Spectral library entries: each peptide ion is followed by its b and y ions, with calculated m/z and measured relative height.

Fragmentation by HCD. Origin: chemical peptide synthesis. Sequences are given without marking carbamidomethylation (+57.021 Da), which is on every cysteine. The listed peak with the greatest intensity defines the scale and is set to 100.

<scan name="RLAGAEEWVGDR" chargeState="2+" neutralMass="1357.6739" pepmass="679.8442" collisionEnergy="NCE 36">
<peak_mz>175.119 270.192 290.146 341.230 347.167 364.190 398.251 446.236 457.230 469.288 598.331 632.315 727.373 761.358 890.400 913.453 961.437 1012.521 1018.459 1069.542 1089.496 1184.569 1202.580</peak_mz>
<y>100 4 3 3 10 1 1 6 2 5 21 31 58 17 5 29 5 12 18 7 39 41 33</y>
<assignment>"y1" "b2" "y2" "b3" "y3" "b7 2+" "b4" "y4" "b8 2+" "b5" "b6" "y5" "b7" "y6" "y7" "b8" "y8" "b9" "y9" "b10" "y10" "b11" "y11"</assignment>
</scan>

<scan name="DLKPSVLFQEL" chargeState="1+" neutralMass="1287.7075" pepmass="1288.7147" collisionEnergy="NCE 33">
<peak_mz>132.102 229.118 357.213 454.266 536.271 541.298 640.366 649.356 748.424 753.451 835.456 900.519 932.509 1028.578 1060.604 1157.620 1173.688</peak_mz>
<y>6 7 21 24 19 23 80 8 4 77 3 43 100 23 29 25 15</y>
<assignment>"y1" "b2" "b3" "b4" "y4" "b5" "b6" "y5" "y6" "b7" "y7" "b8" "y8" "b9" "y9" "b10" "y10"</assignment>
</scan>

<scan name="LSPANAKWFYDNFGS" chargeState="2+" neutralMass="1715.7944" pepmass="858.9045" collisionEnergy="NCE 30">
<peak_mz>106.050 163.071 201.123 310.140 369.213 424.183 483.256 554.293 582.261 647.317 682.388 702.273 758.846 777.872 868.468 1015.536 1163.516 1178.599 1234.553 1293.626 1348.596 1407.669 1419.633 1516.686</peak_mz>
<y>18 43 86 100 25 38 40 43 19 15 24 30 59 19 53 42 35 17 31 40 29 52 16 27</y>
<assignment>"y1" "y2" "b2" "y3" "b4" "y4" "b5" "b6" "y9 2+" "b11 2+" "b7" "y6" "y13 2+" "b13 2+" "b8" "b9" "y9" "b10" "y10" "b11" "y11" "b12" "y12" "y13"</assignment>
</scan>

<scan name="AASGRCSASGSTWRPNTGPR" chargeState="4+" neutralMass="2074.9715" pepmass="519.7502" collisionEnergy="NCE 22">
<peak_mz>143.081 345.653 381.172 424.688 439.222 453.198 496.714 542.786 586.302 614.813 616.296 645.306 658.329 668.985 690.299 693.847 718.328 761.336 848.368</peak_mz>
<y>11 3 5 3 3 2 1 4 7 16 7 100 28 11 1 3 1 4 2</y>
<assignment>"b2" "b7 2+" "b8 2+" "b9 2+" "y12 3+" "b10 2+" "b11 2+" "y9 2+" "y10 2+" "y11 2+" "y17 3+" "y18 3+" "y12 2+" "y19 3+" "b7" "y13 2+" "b14 2+" "b8" "b9"</assignment>
</scan>